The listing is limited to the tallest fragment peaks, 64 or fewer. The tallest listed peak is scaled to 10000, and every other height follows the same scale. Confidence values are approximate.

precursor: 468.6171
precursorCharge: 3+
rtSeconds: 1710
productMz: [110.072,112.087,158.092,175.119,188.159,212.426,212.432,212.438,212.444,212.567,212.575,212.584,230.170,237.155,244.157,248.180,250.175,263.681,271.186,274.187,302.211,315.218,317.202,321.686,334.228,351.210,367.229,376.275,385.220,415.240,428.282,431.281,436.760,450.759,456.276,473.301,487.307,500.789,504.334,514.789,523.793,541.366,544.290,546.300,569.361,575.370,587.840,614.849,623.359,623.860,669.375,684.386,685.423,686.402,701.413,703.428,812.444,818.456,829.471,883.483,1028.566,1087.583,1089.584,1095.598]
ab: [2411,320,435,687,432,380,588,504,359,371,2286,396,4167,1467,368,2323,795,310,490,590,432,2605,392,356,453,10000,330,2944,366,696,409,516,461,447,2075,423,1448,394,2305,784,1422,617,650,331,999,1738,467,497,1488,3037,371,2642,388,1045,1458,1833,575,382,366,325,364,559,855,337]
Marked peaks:
351.21 → b4^2+
230.17 → intact tag
376.28 → y1
684.39 → b4-17
504.33 → y2
456.28 → b2-17
703.43 → y4
575.37 → y3
237.16 → b2^2+
701.41 → b4
487.31 → y2-17
686.40 → y4-17
569.36 → b3-17
514.79 → b7^2+
415.24 → b5^2+
812.44 → b5-17
450.76 → b6^2+
473.30 → b2
317.20 → b1
685.42 → y4-18
818.46 → y5
244.16 → y2-17^2+
829.47 → b5
385.22 → RID internal
1028.57 → b7
883.48 → b6-17
112.09 → imm(R-17)
Rank 1: [TMT6plex]-SRIDQAQK[TMT6plex] [near certain]
Modified residues: a TMT 6/10/11-plex tag on the N-terminus and a TMT 6/10/11-plex tag on K8
Matched intensity: 57%
Cleavages seen: 7 of 7

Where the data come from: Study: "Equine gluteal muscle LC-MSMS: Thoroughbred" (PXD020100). The sample is from Equus caballus. The study asks which muscle proteins and pathways underlie susceptibility to recurrent exertional rhabdomyolysis in Thoroughbred racehorses. Gluteus medius biopsies from race-trained mares taken after exercise were compared between healthy controls and RER-susceptible horses (between episodes) by TMT-labelled quantitative proteomics; dantrolene-treated susceptible horses were studied by RNA-seq. The single deposited run is a merged TMT11 multiplex containing all samples. Experimental condition: strain: Thoroughbred; material: gluteus medius muscle; mixed groups: 5 RER-susceptible and 5 control horses in one TMT11 multiplex. The protease used was trypsin. Spectra from Q Exactive HF.